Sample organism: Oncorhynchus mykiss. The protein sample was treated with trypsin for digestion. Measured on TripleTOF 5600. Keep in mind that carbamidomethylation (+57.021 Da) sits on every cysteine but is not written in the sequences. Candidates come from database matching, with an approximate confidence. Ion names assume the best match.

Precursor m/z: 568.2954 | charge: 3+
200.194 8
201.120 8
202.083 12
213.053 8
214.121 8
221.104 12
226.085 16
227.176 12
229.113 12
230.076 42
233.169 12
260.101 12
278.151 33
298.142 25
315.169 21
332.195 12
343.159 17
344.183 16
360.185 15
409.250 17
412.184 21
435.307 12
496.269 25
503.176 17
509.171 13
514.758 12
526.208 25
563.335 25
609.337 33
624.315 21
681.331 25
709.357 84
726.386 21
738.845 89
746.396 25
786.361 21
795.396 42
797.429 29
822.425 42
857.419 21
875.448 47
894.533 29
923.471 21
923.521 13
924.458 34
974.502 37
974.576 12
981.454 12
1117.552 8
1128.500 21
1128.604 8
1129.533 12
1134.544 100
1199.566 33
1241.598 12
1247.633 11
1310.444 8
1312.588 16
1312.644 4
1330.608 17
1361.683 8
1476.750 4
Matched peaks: y2 278.151 | y4 496.269 | y5 609.337 | y6 746.396 | y7 875.448 | y8 974.502 | y9 1134.544 | y10 1247.633 | y10^2 624.315 | y11 1361.683 | y11^2 681.331 | y12^2 738.845 | y13^2 795.396 | b2 227.176 | y7-H2O 857.419 | int. LFA 332.195 | int. IDN 343.159 | int. CVEH 526.208
Sequence: IIDNLCVEHLFAMK (99%)
Modified residues: only the fixed ones | Elemental formula: C76H123N19O21S2 | Calculated mass: 1701.8582 Da | Precursor mass error: +3.6 ppm | Explained intensity: 42% | Backbone bonds with an ion: 11 of 13 | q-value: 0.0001 | Residues the ladder does not order: F11-A12, M13-K14